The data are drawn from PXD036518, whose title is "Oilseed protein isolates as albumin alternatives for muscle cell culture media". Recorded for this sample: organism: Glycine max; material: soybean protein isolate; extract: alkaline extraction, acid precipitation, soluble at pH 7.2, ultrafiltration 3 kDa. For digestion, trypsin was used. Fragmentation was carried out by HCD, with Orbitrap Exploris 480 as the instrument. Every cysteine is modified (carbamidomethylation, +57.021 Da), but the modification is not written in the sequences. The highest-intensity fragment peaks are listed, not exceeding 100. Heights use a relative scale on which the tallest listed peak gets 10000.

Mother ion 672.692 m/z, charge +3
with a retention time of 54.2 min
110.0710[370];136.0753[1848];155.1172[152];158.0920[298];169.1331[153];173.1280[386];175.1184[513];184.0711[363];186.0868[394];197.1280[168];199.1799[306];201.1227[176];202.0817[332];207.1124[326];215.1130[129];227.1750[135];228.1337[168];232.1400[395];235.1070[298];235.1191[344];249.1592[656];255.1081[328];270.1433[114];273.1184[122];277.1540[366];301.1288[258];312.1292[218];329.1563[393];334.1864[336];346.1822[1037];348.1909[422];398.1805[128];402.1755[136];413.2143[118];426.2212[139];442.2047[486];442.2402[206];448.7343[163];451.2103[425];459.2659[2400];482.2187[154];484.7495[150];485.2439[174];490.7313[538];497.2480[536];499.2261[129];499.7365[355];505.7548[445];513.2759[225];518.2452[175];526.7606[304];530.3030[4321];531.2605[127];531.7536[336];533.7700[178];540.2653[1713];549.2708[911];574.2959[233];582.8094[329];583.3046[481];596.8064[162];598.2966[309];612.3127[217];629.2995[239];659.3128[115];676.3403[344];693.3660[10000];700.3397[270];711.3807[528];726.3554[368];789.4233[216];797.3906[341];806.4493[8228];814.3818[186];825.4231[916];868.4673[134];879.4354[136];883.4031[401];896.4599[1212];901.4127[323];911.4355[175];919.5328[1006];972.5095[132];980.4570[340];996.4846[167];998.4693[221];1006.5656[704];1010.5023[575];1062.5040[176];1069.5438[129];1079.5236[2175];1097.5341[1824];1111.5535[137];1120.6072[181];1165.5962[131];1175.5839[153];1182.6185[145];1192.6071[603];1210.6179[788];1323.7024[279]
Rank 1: VPHYTLNANSIIYALNGR
Match probability: 0.99
Modifications: none; Explained intensity: 86%; Bond coverage: 16 of 17; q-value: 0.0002; Source protein: Glycinin G2 (GY2, P04405); Measured neutral mass: 2015.054 Da; Peptide ends: one end was not made by the enzyme
Annotated peaks: 110.0710 = H immonium, 136.0753 = Y immonium, 158.0920 = y1-NH3, 169.1331 = a2, 173.1280 = internal SI-CO, 175.1184 = y1, 184.0711 = internal NS-H2O, 186.0868 = internal NA, 197.1280 = b2, 199.1799 = internal II-CO, 201.1227 = internal SI, 202.0817 = internal NS, 207.1124 = internal YA-CO, 215.1130 = y2-NH3, 227.1750 = internal II, 228.1337 = internal LN, 232.1400 = y2, 235.1070 = internal YA, 235.1191 = internal PH, 249.1592 = internal IY-CO, 255.1081 = internal ANS-H2O, 273.1184 = internal ANS, 277.1540 = internal IY, 301.1288 = internal HY, 329.1563 = y3-NH3, 334.1864 = b3, 346.1822 = y3, 348.1909 = internal IYA, 398.1805 = internal PHY, 402.1755 = internal HYT, 413.2143 = b7^2+, 442.2402 = y4-NH3, 448.7343 = b8^2+, 459.2659 = y4, 497.2480 = b4, 499.2261 = internal PHYT, 505.7548 = b9^2+, 513.2759 = y5-NH3, 530.3030 = y5, 540.2653 = b10-H2O^2+, 549.2708 = b10^2+, 596.8064 = b11-H2O^2+, 598.2966 = b5, 612.3127 = internal PHYTL, 676.3403 = y6-NH3, 693.3660 = y6, 711.3807 = b6, 726.3554 = internal PHYTLN, 789.4233 = y7-NH3, 806.4493 = y7, 825.4231 = b7, 868.4673 = a8, 879.4354 = b8-NH3, 896.4599 = b8, 919.5328 = y8, 1006.5656 = y9, 1010.5023 = b9, 1069.5438 = a10, 1079.5236 = b10-H2O, 1097.5341 = b10, 1120.6072 = y10, 1182.6185 = a11, 1192.6071 = b11-H2O, 1210.6179 = b11, 1323.7024 = b12